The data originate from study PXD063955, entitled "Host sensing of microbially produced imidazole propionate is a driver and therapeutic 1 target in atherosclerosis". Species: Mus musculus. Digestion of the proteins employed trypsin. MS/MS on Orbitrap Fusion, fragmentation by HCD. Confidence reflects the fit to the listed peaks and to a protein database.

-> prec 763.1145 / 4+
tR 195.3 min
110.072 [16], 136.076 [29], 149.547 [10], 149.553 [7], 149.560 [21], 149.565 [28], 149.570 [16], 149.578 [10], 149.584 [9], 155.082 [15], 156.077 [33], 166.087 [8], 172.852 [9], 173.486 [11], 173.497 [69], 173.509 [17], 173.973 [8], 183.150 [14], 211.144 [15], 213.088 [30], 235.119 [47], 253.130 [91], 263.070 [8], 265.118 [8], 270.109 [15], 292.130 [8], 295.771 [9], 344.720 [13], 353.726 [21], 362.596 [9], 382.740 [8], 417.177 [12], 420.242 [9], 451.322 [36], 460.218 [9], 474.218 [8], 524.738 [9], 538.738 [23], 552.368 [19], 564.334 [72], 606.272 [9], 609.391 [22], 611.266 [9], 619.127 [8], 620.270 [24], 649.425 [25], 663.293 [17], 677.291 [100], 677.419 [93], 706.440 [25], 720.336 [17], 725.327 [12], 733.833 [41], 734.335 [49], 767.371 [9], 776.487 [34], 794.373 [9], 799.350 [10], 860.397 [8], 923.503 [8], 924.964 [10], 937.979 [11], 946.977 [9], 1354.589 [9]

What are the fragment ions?
m/z 451.322: y1
m/z 552.368: y2
m/z 609.391: y3
m/z 706.440: y4
m/z 353.726: y4++
m/z 923.503: y6
m/z 420.242: b1
m/z 860.397: b5
m/z 474.218: b6++
m/z 538.738: b7++
m/z 620.270: b8++
m/z 677.291: b9++
m/z 733.833: b10++
m/z 799.350: b11++
m/z 344.720: y4-H2O++
m/z 611.266: b8-H2O++
m/z 725.327: b10-NH3++
m/z 270.109: int GPD
m/z 417.177: int FGPD
m/z 110.072: Imm-H
m/z 136.076: Imm-Y
m/z 734.335: b10++ isotope

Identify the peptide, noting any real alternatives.
(+304.21)-DMHGDSEYNIMFGPDIC(+57.02)GPGTK(+304.21) (99%)

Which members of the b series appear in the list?
b1, b5, b6, b7, b8, b9, b10 and b11.